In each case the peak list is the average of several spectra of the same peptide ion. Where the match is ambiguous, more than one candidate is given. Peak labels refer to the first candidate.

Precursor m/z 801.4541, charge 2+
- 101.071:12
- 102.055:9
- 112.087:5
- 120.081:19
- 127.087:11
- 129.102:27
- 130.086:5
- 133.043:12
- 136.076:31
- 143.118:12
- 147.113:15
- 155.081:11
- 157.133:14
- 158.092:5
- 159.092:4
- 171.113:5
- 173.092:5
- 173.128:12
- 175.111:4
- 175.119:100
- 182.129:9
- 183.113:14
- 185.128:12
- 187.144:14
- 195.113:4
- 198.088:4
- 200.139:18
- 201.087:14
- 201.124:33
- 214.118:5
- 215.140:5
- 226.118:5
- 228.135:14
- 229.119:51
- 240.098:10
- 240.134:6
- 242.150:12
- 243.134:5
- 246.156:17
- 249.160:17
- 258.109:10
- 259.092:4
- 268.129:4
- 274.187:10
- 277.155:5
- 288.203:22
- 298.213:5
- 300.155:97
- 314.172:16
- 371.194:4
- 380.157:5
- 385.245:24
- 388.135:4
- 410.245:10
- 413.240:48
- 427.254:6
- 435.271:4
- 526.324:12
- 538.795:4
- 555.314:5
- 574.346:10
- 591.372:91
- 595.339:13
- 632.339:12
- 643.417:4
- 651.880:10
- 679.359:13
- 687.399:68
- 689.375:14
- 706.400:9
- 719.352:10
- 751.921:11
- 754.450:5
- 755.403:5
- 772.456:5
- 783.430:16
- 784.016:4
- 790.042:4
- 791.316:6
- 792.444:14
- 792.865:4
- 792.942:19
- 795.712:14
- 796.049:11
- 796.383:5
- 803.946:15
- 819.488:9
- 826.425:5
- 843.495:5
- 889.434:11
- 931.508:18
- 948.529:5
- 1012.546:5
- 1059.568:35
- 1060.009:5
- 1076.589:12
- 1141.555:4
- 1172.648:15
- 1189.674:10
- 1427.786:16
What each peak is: immonium Q (101.071), immonium E (102.055), immonium R-NH3 (112.087), immonium F (120.081), int. AL-CO (157.133), y1-NH3 (158.092), int. EA-CO (173.092), y1 (175.119), int. AL (185.128), int. EA (201.087), a2 (201.124), int. EI-CO (215.140), b2 (229.119), int. QE-H2O (240.098), int. IQ (242.150), int. EI (243.134), int. QE (258.109), int. ALI (298.213), b3 (300.155), int. EAL (314.172), int. IQE (371.194), a4 (385.245), y6 2+ (410.245), b4 (413.240), int. EALI (427.254), b5 (526.324), y8 2+ (538.795), y4-NH3 (574.346), y4 (591.372), y9 2+ (595.339), y10 2+ (651.880), y11 2+ (687.399), y5-NH3 (689.375), y5 (706.400), y12 2+ (751.921), b7 (783.430), precursor-H2O 2+ (792.444), precursor-NH3 2+ (792.942), y6 (819.488), y7-NH3 (931.508), y7 (948.529), y8-NH3 (1059.568), y8 (1076.589), y9-NH3 (1172.648), y9 (1189.674), b12 (1427.786)
Candidates, best first:
  VEALIQEIDFLRR (confidence 0.99)
Modifications: none
Molecular formula: C72H120N20O21
Theoretical neutral mass: 1600.8937 Da
Intensity explained: 66%
Bonds covered: 10 of 12

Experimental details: Organism(s): Homo sapiens. Precursor fragmentation: HCD.